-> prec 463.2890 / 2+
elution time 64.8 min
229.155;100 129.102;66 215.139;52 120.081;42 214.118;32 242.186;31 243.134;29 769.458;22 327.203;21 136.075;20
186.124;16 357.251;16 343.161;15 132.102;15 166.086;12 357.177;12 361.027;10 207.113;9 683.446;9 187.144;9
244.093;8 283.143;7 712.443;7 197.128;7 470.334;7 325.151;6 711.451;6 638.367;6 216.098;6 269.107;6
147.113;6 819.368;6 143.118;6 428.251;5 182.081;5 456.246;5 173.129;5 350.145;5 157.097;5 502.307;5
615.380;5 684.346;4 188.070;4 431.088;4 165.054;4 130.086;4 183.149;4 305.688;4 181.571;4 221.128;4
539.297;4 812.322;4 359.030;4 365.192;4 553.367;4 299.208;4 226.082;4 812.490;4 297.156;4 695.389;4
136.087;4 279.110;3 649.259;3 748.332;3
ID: LENVLKPL, probability 0.99
Formula: C43H76N10O12
Monoisotopic mass: 924.5644 Da
Error: -1.0 ppm
Bond coverage: 7 of 7
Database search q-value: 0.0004
Protein's organism: Homo sapiens
Neutral mass: 924.563 Da
Order not fixed by the main ion series: none
Fragment matches: 132.102 = y1; 215.139 = a2; 229.155 = y2; 243.134 = b2; 325.151 = int(ENV-H2O); 327.203 = int(NVL); 343.161 = int(ENV); 357.177 = b3; 357.251 = y3; 428.251 = a4; 456.246 = b4; 470.334 = y4; 683.446 = y6; 812.490 = y7

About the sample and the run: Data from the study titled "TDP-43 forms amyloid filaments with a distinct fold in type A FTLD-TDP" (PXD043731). The biological source of the sample is Homo sapiens. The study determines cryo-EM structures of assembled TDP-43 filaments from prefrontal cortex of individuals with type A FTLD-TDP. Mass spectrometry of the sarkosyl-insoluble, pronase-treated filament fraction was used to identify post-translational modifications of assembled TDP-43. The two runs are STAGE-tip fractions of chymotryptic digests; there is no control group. Sarkosyl-insoluble, pronase-treated TDP-43 filaments dissolved in HFIP, reduced, alkylated, chymotrypsin-digested, STAGE-tip fractionated; nanoLC C18 (HSS T3) on Orbitrap Eclipse, DDA HCD MS2. Protease used: chymotrypsin. The mass spectrometer used was Orbitrap Eclipse, with HCD as the fragmentation method.